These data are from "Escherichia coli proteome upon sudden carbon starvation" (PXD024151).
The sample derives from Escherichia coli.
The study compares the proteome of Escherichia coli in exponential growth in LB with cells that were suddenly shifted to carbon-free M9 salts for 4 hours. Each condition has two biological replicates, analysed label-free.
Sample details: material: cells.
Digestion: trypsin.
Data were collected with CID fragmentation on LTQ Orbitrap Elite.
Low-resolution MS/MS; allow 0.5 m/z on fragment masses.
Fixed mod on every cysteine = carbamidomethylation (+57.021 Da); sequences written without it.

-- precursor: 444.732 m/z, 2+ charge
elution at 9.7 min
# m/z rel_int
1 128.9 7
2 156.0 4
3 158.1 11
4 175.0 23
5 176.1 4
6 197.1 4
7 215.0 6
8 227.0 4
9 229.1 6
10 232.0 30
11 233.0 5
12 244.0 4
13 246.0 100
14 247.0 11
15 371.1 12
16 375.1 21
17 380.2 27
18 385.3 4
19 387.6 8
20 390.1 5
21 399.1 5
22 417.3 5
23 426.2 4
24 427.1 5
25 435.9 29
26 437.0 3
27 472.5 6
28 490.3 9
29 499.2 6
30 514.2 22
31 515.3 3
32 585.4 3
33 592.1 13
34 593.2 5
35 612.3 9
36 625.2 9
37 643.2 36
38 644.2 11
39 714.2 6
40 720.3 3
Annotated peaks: 175.0: y1, 246.0: y2, 375.1: y3, 490.3: y4, 380.2: y6^2, 399.1: b3, 514.2: b4, 643.2: b5, 714.2: b6, 229.1: y2-NH3, 625.2: b5-H2O, 215.0: a2, 371.1: a3, 435.9: p-H2O^2, 515.3: b4 isotope, 644.2: b5 isotope
Sequences that fit:
  ELRDEAR | 99%
Modifications: none
Molecular formula: C35H61N13O14
Intensity explained: 67%
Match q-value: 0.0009